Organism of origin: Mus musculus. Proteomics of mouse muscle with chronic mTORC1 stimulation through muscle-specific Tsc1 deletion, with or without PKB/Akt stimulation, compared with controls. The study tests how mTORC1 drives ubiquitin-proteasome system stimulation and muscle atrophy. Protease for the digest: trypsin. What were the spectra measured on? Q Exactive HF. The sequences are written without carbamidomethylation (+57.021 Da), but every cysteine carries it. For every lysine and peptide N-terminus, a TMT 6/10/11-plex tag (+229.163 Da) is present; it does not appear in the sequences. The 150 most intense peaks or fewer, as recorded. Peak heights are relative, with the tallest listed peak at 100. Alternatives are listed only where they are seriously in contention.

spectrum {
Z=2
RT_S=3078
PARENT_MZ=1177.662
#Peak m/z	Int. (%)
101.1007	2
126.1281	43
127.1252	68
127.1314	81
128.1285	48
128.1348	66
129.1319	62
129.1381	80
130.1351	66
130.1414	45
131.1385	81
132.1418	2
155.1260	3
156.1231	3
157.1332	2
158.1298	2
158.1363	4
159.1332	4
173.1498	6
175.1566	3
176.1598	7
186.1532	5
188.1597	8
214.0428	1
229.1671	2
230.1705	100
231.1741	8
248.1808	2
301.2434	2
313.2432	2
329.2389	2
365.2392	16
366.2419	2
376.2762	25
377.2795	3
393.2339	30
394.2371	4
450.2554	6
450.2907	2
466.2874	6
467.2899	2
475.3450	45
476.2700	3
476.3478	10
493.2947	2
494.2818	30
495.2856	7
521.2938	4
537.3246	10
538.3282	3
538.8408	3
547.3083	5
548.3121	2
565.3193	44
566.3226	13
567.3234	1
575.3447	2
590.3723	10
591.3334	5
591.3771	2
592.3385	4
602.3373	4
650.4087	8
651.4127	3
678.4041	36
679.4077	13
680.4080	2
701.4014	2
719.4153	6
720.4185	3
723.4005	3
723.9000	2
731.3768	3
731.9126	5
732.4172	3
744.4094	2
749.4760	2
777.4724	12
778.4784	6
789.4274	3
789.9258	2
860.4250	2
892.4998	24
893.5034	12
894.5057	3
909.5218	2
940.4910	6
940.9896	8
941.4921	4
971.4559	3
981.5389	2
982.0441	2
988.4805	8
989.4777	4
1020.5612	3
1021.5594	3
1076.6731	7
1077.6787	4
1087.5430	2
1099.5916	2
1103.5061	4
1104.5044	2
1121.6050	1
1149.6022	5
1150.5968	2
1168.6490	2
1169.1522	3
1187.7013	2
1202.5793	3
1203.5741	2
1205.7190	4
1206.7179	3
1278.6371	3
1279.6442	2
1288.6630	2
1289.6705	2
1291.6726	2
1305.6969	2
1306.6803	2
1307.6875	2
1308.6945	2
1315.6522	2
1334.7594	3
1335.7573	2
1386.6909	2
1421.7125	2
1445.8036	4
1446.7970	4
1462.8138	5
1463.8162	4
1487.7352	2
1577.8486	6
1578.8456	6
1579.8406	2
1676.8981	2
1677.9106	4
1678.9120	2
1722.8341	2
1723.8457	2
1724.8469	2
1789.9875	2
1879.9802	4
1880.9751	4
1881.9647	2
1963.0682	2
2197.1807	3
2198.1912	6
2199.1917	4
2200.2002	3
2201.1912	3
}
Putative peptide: YTALVDQEEKEDVK [near certain, 99%]
Modifications: only the fixed ones; Chemical formula: C96[13C]12H175N20[15N]3O34; Theoretical neutral mass: 2353.2985 Da; Matched intensity: 88%; Backbone bonds with an ion: 13 of 13; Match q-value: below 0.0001; Source protein: ATP synthase peripheral stalk subunit d, mitochondrial (Atp5pd, Q9DCX2); Neutral mass: 2353.309 Da; Order not shown by the fragments: none
Peak labels: 126.13 -> reporter ion, 127.13 -> reporter ion, 127.13 -> reporter ion, 128.13 -> reporter ion, 128.13 -> reporter ion, 129.13 -> reporter ion, 129.14 -> reporter ion, 130.14 -> reporter ion, 130.14 -> reporter ion, 131.14 -> reporter ion, 132.14 -> reporter ion iso1, 230.17 -> intact tag, 231.17 -> intact tag iso1, 365.24 -> a1, 366.24 -> a1 iso1, 376.28 -> y1, 377.28 -> y1 iso1, 393.23 -> b1, 394.24 -> b1 iso1, 466.29 -> a2, 467.29 -> a2 iso1, 475.35 -> y2, 476.27 -> b2-H2O, 476.35 -> y2 iso1, 494.28 -> b2, 495.29 -> b2 iso1, 537.32 -> a3, 538.33 -> a3 iso1, 547.31 -> b3-H2O, 548.31 -> b3-H2O iso1, 565.32 -> b3, 566.32 -> b3 iso1, 567.32 -> b3 iso2, 590.37 -> y3, 591.38 -> y3 iso1, 602.34 -> KED internal, 650.41 -> a4, 651.41 -> a4 iso1, 678.40 -> b4, 679.41 -> b4 iso1, 680.41 -> b4 iso2, 701.40 -> y4-H2O, 719.42 -> y4, 720.42 -> y4 iso1, 723.40 -> y8-NH3++, 723.90 -> y8-NH3++ iso1, 731.38 -> EKED internal, 731.91 -> y8++, 732.42 -> y8++ iso1, 744.41 -> QEEK internal, 749.48 -> a5, 777.47 -> b5, 778.48 -> b5 iso1, 789.43 -> y9++, 789.93 -> y9++ iso1, 892.50 -> b6, 893.50 -> b6 iso1, 894.51 -> b6 iso2, 940.49 -> b12++, 940.99 -> b12++ iso1, 941.49 -> b12++ iso2, 981.54 -> y13++, 982.04 -> y13++ iso1, 1020.56 -> b7, 1021.56 -> b7 iso1, 1076.67 -> y5, 1077.68 -> y5 iso1, 1121.61 -> a8, 1149.60 -> b8, 1150.60 -> b8 iso1, 1168.65 -> parent-H2O++, 1169.15 -> parent-H2O++ iso1, 1187.70 -> y6-H2O, 1205.72 -> y6, 1206.72 -> y6 iso1, 1278.64 -> b9, 1279.64 -> b9 iso1, 1334.76 -> y7, 1335.76 -> y7 iso1, 1445.80 -> y8-NH3, 1446.80 -> y8-NH3 iso1, 1462.81 -> y8, 1463.82 -> y8 iso1, 1577.85 -> y9, 1578.85 -> y9 iso1, 1579.84 -> y9 iso2, 1789.99 -> y11, 1879.98 -> b12, 1880.98 -> b12 iso1, 1881.96 -> b12 iso2